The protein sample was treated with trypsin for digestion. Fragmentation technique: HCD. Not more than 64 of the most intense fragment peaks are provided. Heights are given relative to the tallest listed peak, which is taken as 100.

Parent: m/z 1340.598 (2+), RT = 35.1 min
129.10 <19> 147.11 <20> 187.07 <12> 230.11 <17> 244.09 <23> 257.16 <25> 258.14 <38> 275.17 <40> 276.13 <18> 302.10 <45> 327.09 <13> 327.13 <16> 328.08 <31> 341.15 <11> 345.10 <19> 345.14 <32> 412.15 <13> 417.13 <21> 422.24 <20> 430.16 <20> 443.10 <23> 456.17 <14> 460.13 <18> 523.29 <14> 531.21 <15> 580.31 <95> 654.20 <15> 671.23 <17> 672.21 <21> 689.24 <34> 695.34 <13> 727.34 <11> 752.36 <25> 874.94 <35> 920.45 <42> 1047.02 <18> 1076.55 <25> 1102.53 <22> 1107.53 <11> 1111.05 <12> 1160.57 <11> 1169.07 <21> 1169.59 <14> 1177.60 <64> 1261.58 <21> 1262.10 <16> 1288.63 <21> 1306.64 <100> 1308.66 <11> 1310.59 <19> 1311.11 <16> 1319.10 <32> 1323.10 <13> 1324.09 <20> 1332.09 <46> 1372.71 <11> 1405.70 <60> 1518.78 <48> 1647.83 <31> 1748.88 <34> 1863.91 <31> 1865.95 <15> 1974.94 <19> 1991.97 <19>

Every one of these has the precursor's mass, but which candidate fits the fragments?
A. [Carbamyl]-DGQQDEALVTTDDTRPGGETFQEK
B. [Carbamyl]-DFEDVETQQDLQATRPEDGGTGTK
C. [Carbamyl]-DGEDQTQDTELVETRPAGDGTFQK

Choose C, [Carbamyl]-DGEDQTQDTELVETRPAGDGTFQK.

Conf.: 99%
Fragment assignments:
1306.64 y12
580.31 y5
1177.60 y11
1405.70 y13
1518.78 y14
1332.09 prec-NH3(2+)
302.10 int(GED)
920.45 y9
275.17 y2
258.14 y2-NH3
874.94 y16(2+)
1748.88 y16
689.24 b6
345.14 int(DQT)
1863.91 y17
1647.83 y15
257.16 y2-H2O
752.36 y7
1076.55 y10
244.09 int(DQ)
1102.53 y20-NH3(2+)
672.21 b6-NH3
1288.63 y12-H2O
1261.58 y23(2+)
430.16 int(GEDQ)
422.24 y3
147.11 y1
345.10 b3
1974.94 y18-NH3
129.10 y1-H2O
1991.97 y18
460.13 b4
1047.02 y19(2+)
276.13 int(FQ)
230.11 int(QT)
671.23 b6-H2O
327.13 int(DQT-H2O)
523.29 y4
695.34 y6
327.09 b3-H2O
1111.05 y20(2+)
187.07 int(GE)
341.15 int(PAGD)
1160.57 y11-NH3